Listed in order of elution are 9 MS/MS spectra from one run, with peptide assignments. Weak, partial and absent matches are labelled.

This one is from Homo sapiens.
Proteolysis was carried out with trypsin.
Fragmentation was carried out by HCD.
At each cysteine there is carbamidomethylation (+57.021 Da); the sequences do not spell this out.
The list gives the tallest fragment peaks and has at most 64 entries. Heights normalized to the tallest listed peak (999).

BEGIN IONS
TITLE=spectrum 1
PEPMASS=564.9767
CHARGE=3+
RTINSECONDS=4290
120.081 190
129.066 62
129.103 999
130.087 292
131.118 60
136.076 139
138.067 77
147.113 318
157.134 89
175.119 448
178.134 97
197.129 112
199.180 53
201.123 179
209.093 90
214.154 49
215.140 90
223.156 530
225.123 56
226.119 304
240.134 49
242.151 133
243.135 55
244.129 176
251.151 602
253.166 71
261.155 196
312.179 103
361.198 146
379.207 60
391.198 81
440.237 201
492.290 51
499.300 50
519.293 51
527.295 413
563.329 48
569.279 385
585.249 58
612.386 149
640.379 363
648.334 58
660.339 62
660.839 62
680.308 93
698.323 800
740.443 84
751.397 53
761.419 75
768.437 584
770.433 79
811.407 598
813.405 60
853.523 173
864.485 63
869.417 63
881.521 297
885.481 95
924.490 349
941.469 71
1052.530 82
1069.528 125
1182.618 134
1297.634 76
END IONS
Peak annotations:
175.119: y1 +R
312.179: y2 +H
440.237: y3 +Q
569.279: y4 +E
698.323: y5 +E
811.407: y6 +L
924.490: y7 +L
527.295: b4
640.379: b5 +L
768.437: b6 +Q
881.521: b7 +L
680.308: y5-H2O
253.166: b2-NH3
499.300: a4
612.386: a5
740.443: a6
853.523: a7
214.154: internal QL-CO
215.140: internal LE-CO
225.123: internal LE-H2O
242.151: internal QL
243.135: internal LE
Candidates, best first:
1. LREQLQLLEEQHR with an M+1 precursor (90%)
From protein: Plectin (PLEC, Q15149); Observed mass: 1691.908 Da (M+1 peak); Order not fixed by the main ion series: L1-Q4

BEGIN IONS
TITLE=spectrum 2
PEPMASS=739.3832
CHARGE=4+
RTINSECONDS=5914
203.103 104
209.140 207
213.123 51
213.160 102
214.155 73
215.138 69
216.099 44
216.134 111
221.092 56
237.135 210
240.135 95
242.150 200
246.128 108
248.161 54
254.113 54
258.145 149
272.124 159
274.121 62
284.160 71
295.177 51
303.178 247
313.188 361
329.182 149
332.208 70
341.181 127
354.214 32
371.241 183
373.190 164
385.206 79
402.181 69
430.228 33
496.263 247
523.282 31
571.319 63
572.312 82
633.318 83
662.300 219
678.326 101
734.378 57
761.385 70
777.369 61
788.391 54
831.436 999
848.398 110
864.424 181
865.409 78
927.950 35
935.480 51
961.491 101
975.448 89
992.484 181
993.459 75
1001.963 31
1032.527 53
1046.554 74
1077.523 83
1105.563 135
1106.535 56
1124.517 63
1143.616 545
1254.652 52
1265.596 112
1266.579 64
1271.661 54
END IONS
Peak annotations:
371.241: y3 +PVR
571.319: y5 +AE
734.378: y6 +Y
831.436: y7 +P
1046.554: y9 +SK
1143.616: y10 +P
572.312: y10 2+
1271.661: y11 +Q
1077.523: y20 2+
1254.652: y23 2+ +LQI
258.145: b3 +GVT
354.214: y3-NH3
240.135: b3-H2O
341.181: b4-H2O
1265.596: b13-H2O
1266.579: b13-NH3
633.318: b13-H2O 2+
295.177: internal PSK-H2O
313.188: internal PSK
329.182: internal SLQ
430.228: internal TSLQ
Candidates, best first:
1. GVTTSLQISGDHSINATQPSKPYAEPVR with an M+1 precursor (90%)
From protein: Rho GTPase-activating protein 29 (ARHGAP29, Q52LW3); Observed mass: 2953.504 Da (M+1 peak); Order not fixed by the main ion series: G1-T3, T4-S5, L6-I8, S9-T17, S20-K21, A24-E25, P26-R28

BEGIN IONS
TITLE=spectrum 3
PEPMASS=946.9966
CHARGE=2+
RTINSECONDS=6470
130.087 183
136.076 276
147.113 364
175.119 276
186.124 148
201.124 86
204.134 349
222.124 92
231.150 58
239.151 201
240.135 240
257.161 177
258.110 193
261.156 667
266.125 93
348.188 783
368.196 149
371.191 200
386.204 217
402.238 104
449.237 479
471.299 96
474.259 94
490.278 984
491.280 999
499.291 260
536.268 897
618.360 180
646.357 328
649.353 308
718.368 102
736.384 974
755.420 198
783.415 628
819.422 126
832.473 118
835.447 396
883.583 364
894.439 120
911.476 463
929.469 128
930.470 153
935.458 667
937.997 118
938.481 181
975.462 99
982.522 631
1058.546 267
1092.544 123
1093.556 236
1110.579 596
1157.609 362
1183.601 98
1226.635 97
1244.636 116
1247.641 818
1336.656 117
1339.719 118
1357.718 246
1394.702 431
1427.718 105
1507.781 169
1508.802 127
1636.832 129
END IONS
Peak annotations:
147.113: y1 +K
204.134: y2 +G
261.156: y3 +G
348.188: y4 +S
449.237: y5 +T
536.268: y6 +S
649.353: y7 +L
736.384: y8 +S
835.447: y9 +V
982.522: y10 +F
1110.579: y11 +Q
1247.641: y12 +H
1394.702: y13 +F
1507.781: y14 +L
1636.832: y15 +E
257.161: b2 +KQ
386.204: b3 +E
499.291: b4 +L
646.357: b5 +F
783.415: b6 +H
911.476: b7 +Q
1058.546: b8 +F
1157.609: b9 +V
1244.636: b10 +S
1357.718: b11 +L
130.087: y1-NH3
186.124: y2-H2O
718.368: y8-H2O
1093.556: y11-NH3
239.151: b2-H2O
240.135: b2-NH3
368.196: b3-H2O
894.439: b7-NH3
1226.635: b10-H2O
1339.719: b11-H2O
618.360: a5
755.420: a6
937.997: p-H2O 2+
938.481: p-NH3 2+
201.124: internal SL
258.110: internal QE
266.125: internal HQ
371.191: internal QEL
Candidates, best first:
1. KQELFHQFVSLSTSGGK (99%)
From protein: HEAT repeat-containing protein 1 (HEATR1, Q9H583); Observed mass: 1891.979 Da; Order not fixed by the main ion series: K1-Q2

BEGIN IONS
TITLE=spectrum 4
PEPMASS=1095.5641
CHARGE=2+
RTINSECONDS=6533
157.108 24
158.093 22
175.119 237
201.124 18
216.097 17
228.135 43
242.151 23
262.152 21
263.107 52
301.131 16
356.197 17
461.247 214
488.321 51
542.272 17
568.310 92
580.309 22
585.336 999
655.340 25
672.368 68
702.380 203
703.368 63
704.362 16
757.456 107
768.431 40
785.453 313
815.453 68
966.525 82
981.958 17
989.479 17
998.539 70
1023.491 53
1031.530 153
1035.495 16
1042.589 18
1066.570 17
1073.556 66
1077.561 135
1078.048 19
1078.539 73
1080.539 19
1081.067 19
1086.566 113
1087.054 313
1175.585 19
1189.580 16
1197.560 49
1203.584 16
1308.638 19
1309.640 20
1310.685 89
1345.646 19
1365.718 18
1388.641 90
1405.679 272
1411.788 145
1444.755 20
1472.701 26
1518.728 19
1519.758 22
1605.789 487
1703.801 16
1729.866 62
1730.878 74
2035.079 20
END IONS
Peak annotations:
175.119: y1 +R
262.152: y2 +S
461.247: y4 +AQ
1023.491: y9
1405.679: y13
1605.789: y15 +SL
585.336: b5
672.368: b6 +S
785.453: b7 +L
1729.866: b16
157.108: y1-H2O
158.093: y1-NH3
1388.641: y13-NH3
1703.801: y16-NH3
568.310: b5-NH3
655.340: b6-NH3
768.431: b7-NH3
757.456: a7
1086.566: p-H2O 2+
1087.054: p-NH3 2+
201.124: internal LS
216.097: internal QS
1730.878: b16 13C
Candidates, best first:
1. RLLSDSLPPSTGTFQEAQSR (90%)
From protein: Talin-1 (TLN1, Q9Y490); Observed mass: 2189.114 Da; Order not fixed by the main ion series: R1-D5, P8-T11, G12-E16, A17-Q18

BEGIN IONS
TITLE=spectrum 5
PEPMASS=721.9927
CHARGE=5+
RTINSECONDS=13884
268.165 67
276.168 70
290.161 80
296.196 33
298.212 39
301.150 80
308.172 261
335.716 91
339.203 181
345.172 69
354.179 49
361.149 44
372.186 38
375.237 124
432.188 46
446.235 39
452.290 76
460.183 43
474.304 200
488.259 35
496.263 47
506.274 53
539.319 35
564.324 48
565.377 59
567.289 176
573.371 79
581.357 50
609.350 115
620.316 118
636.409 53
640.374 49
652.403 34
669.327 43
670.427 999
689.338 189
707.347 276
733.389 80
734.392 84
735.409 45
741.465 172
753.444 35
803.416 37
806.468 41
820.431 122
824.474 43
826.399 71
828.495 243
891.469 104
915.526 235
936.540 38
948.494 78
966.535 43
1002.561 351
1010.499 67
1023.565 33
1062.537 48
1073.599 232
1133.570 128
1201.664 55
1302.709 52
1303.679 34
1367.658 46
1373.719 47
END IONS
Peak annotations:
276.168: y2 +TR
375.237: y3 +V
474.304: y4 +V
573.371: y5 +V
670.427: y6 +P
335.716: y6 2+
741.465: y7 +A
828.495: y8 +S
915.526: y9 +S
1002.561: y10 +S
1073.599: y11 +A
1201.664: y12 +Q
1302.709: y13 +T
308.172: b3 +HAV
506.274: b5 +PT
620.316: b6 +N
707.347: b7 +S
354.179: b7 2+
820.431: b8 +L
891.469: b9 +A
446.235: b9 2+
948.494: b10 +G
1062.537: b11 +N
1133.570: b12 +A
567.289: b12 2+
1367.658: b14 +YA
735.409: y15-NH3 2+
290.161: b3-H2O
488.259: b5-H2O
689.338: b7-H2O
345.172: b7-H2O 2+
803.416: b8-NH3
826.399: b17-NH3 2+
268.165: internal AVP
296.196: internal PVV
298.212: internal LLA
301.150: internal ATQ
339.203: internal PLQ
372.186: internal ATQA
452.290: internal PLQL
636.409: internal PLQLLA
Candidates, best first:
1. HAVPTNSLAGNAYALTSPLQLLATQASSSAPVVVTR (99%)
From protein: Forkhead box protein K1 (FOXK1, P85037); Observed mass: 3604.927 Da; Order not fixed by the main ion series: H1-V3, P4-T5, Y13-A14, L15-A23, T35-R36

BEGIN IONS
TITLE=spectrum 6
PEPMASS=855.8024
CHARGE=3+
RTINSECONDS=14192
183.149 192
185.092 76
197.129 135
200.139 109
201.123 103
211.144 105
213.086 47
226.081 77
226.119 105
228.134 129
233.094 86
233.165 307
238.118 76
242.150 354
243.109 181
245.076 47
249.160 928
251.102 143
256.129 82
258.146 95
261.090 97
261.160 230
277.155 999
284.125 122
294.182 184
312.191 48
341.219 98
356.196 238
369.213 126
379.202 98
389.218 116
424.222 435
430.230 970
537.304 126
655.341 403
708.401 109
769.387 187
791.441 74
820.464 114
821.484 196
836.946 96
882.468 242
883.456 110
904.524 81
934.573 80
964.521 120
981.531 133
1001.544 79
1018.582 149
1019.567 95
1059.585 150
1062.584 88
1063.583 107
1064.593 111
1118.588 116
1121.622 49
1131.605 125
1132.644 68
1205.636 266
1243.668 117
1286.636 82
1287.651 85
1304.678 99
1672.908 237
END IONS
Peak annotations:
430.230: y4
655.341: y6 +PQ
769.387: y7 +N
882.468: y8 +L
981.531: y9 +V
1118.588: y10 +H
1205.636: y11 +S
1304.678: y12 +V
1672.908: y16
836.946: y16 2+
277.155: b2 +YL
424.222: b3 +F
537.304: b4 +L
258.146: y2-H2O
964.521: y9-NH3
1287.651: y12-NH3
1062.584: y20-NH3 2+
1243.668: b11-NH3
1059.585: b19-NH3 2+
249.160: a2
183.149: internal LP-CO
185.092: internal PS
200.139: internal NL-CO
211.144: internal LP
226.119: internal PQ
228.134: internal NL
233.165: internal LF-CO
238.118: internal PSA-H2O
242.150: internal LQ
243.109: internal QN
256.129: internal PSA
261.160: internal LF
284.125: internal PGE
369.213: internal LPSA
389.218: internal FLQ
Candidates, best first:
1. YLFLQNLPSALVSHVLNPQPGEK with an M+1 precursor (90%)
From protein: tRNA (cytosine(72)-C(5))-methyltransferase NSUN6 (NSUN6, Q8TEA1); Observed mass: 2564.385 Da (M+1 peak); Order not fixed by the main ion series: Y1-L2, Q5-L7, P8-L11, P18-Q19, P20-K23

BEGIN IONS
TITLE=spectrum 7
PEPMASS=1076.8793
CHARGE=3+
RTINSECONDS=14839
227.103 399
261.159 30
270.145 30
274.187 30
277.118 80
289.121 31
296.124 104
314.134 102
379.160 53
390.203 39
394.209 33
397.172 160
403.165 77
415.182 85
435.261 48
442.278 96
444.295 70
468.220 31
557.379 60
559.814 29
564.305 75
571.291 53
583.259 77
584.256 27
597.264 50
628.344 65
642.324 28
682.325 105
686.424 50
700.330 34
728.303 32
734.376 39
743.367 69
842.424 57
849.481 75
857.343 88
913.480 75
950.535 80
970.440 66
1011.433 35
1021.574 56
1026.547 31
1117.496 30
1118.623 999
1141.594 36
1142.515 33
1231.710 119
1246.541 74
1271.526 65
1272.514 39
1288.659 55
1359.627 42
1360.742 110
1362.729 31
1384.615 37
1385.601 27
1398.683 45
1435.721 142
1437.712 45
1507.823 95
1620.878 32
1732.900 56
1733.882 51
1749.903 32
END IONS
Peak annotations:
274.187: y2 +VR
444.295: y4 +GI
557.379: y5 +I
686.424: y6 +E
849.481: y7 +Y
950.535: y8 +T
1021.574: y9 +A
1118.623: y10 +P
559.814: y10 2+
1231.710: y11 +L
1360.742: y12 +E
1507.823: y13 +F
435.261: b4
564.305: b5 +E
1437.712: y26-NH3 2+
734.376: b7-H2O
227.103: internal PE
261.159: internal LF
270.145: internal TPA
277.118: internal FE
296.124: internal PES-H2O
314.134: internal PES
390.203: internal ELF
415.182: internal PEST
468.220: internal PAGNQ
597.264: internal PAGNQE
Candidates, best first:
1. (pyro)-QLLPESTPAGNQEMELFELPATYEIGIVR (99%)
From protein: Polyamine-transporting ATPase 13A3 (ATP13A3, Q9H7F0); Observed mass: 3227.616 Da; Order not fixed by the main ion series: Q1-P4, S6-L16, G26-I27, V28-R29

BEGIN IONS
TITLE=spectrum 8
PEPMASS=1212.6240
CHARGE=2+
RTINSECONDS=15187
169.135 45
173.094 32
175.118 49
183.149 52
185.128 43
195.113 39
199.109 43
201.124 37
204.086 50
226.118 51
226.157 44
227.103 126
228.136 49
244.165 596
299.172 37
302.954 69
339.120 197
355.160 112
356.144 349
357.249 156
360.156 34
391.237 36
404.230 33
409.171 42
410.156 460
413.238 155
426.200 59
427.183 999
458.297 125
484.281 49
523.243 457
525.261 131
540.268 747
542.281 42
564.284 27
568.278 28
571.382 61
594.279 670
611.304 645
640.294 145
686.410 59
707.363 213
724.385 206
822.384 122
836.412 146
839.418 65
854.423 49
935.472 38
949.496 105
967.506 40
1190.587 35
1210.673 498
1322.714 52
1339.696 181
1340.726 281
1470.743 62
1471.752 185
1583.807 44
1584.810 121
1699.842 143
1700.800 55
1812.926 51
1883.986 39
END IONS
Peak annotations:
244.165: y2 +PK
357.249: y3 +L
458.297: y4 +T
571.382: y5 +L
686.410: y6 +D
1210.673: y11
1339.696: y12 +E
1470.743: y13 +M
1583.807: y14 +L
542.281: b5
226.157: y2-H2O
525.261: b5-NH3
201.124: a2
299.172: internal QAV
355.160: internal PEQ
356.144: internal EPE
360.156: internal DLM
413.238: internal LALD
426.200: internal PEQA
640.294: internal PEQAVD
Candidates, best first:
1. N(deam)LEALALDLMEPEQAVDLTLPK (60%)
2. NLEALALDLMEPEQ(deam)AVDLTLPK (25%)
3. something unlisted (15%)
From protein: X-ray repair cross-complementing protein 6 (XRCC6, P12956); Observed mass: 2423.233 Da

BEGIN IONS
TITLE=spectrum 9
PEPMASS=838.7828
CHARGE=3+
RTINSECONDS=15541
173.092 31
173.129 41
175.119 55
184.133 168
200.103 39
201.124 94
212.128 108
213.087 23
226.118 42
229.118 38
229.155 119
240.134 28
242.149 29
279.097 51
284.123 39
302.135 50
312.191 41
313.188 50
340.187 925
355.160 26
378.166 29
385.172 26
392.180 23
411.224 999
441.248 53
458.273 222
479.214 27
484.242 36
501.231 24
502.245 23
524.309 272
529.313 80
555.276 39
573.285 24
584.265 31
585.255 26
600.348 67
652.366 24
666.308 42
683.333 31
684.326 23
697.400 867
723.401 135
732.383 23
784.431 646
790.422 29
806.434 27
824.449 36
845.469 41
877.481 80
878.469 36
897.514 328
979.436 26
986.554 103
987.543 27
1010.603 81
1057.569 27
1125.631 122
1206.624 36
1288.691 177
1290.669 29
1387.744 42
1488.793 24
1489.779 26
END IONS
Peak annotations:
175.119: y1 +R
458.273: y4 +PVS
529.313: y5 +A
600.348: y6 +A
697.400: y7 +P
784.431: y8 +S
1010.603: y10 +IL
1125.631: y11 +D
1288.691: y12 +Y
1387.744: y13 +V
1488.793: y14 +T
897.514: b9
441.248: y4-NH3
240.134: internal PAA
284.123: internal Q(deam)AT-H2O
302.135: internal Q(deam)AT
313.188: internal QAI
378.166: internal VYD
392.180: internal YDI
479.214: internal TVYD
Candidates, best first:
1. LVQAIQ(deam)ATAETVYDILSPAAPVSR (45%)
2. LVQ(deam)AIQATAETVYDILSPAAPVSR (25%)
3. LVQAIQATAETVYDILSPAAPVSR with an M+1 precursor (15%)
From protein: Autophagy-related protein 2 homolog A (ATG2A, Q2TAZ0); Observed mass: 2513.327 Da